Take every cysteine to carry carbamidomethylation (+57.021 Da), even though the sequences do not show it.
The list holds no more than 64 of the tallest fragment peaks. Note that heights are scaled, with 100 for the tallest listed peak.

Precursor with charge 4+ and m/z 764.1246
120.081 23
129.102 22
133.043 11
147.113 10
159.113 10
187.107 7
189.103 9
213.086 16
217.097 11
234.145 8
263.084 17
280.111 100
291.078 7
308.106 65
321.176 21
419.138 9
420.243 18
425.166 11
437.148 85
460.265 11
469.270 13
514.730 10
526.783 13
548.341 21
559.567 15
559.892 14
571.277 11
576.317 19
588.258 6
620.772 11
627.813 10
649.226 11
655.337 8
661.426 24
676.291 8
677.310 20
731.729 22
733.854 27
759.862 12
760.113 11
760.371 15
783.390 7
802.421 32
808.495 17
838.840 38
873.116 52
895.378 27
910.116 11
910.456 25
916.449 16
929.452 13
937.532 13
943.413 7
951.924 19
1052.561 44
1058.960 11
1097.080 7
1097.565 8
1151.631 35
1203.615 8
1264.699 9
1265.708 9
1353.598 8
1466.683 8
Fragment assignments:
a(2) 280.111
b(3) 437.148
b(2) 308.106
y(23)³⁺ 873.116
y(9) 1052.561
b(14)²⁺ 838.840
y(10) 1151.631
y(21)³⁺ 802.421
b(15)²⁺ 895.378
y(16)-H2O²⁺ 910.456
y(6) 661.426
F immonium 120.081
y(1)-H2O 129.102
y(19)³⁺ 731.729
y(5) 548.341
y(3) 321.176
b(16)²⁺ 951.924
y(10)²⁺ 576.317
y(4) 420.243
y(7) 808.495
int(PD) 213.086
b(14)³⁺ 559.567
y(9)²⁺ 526.783
y(8) 937.532
y(8)²⁺ 469.270
parent-NH3⁴⁺ 759.862
a(1) 133.043
int(PDPD) 425.166
b(18)²⁺ 1058.960
y(8)-H2O²⁺ 460.265
parent-NH3⁴⁺ iso1 760.113
b(5) 649.226
int(VS-CO) 159.113
y(1) 147.113
y(11) iso1 1265.708
b(3)-H2O 419.138
y(11) 1264.699
y(2) 234.145
b(16)-NH3²⁺ 943.413
y(19)²⁺ 1097.080
int(VS) 187.107
Possible identities:
- CFEPDPDKRACANDLLVDEFLKVSSK (confident)
Modifications: only the fixed ones
Elemental formula: C132H209N35O44S2
Calculated monoisotopic mass: 3052.4634 Da
Share of listed intensity explained: 78%
Bond coverage: 16 of 25
Order taken from the database: C1-F2, P4-D5, P6-D7, K8-D14

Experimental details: The sample analysed here came from Homo sapiens. Sample details: tag: TAP. Proteins were subjected to digestion with trypsin. Ions fragmented via HCD.